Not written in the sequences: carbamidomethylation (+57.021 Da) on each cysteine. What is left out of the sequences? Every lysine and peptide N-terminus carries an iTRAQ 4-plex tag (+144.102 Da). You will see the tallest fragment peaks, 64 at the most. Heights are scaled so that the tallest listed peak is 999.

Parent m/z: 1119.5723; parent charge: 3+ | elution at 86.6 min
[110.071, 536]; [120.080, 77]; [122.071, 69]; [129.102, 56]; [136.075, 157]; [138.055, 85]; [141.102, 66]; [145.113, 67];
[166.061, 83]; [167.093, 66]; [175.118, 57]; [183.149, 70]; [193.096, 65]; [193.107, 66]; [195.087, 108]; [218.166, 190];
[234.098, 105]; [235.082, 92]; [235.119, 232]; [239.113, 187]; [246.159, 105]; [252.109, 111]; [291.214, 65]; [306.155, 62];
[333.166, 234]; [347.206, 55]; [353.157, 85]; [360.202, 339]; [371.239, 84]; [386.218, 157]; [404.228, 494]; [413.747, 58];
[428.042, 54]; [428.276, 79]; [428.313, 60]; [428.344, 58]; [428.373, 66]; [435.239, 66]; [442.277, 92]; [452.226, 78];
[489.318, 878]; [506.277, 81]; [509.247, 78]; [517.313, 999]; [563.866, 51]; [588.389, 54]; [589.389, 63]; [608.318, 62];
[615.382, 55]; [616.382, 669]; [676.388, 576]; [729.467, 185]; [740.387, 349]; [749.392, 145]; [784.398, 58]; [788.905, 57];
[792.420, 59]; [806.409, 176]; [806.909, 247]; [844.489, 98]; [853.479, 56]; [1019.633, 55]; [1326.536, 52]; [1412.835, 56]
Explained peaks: 175.12 [y1], 435.24 [y3], 506.28 [y4], 740.39 [y6], 853.48 [y7], 246.16 [b1], 347.21 [b2], 404.23 [b3], 517.31 [b4], 616.38 [b5], 729.47 [b6], 844.49 [b7], 749.39 [b14(2+)], 806.41 [b15(2+)], 371.24 [y3-64], 442.28 [y4-64], 676.39 [y6-64], 386.22 [b3-18], 218.17 [a1], 489.32 [a4], 588.39 [a5], 235.12 [int PH], 239.11 [int TH], 252.11 [int HN], 306.16 [int PHA], 353.16 [int THN], 452.23 [int VTHN], 110.07 [imm. H], 136.08 [imm. Y], 806.91 [b15(2+) isotope]
Candidate: TTGIVLDSGDGVTHNVPIYEGYALPHAIM[Oxidation]R (90%)
Molecular formula: C146[13C]3H234N39[15N]O46S; Intensity explained: 73%; Cleavages seen: 14 of 29; Measured neutral mass: 3355.695 Da; Order not fixed by the main ion series: S8-H14, V16-A23, P25-H26, I28-M29

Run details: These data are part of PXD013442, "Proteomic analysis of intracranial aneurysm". The sample material stems from Homo sapiens. Sample conditions: material: brain vessel tissue; groups in itraq mix: control and three intracranial aneurysm subgroups (pooled). Proteins were proteolysed with trypsin. Spectra from LTQ Orbitrap, fragmentation method HCD.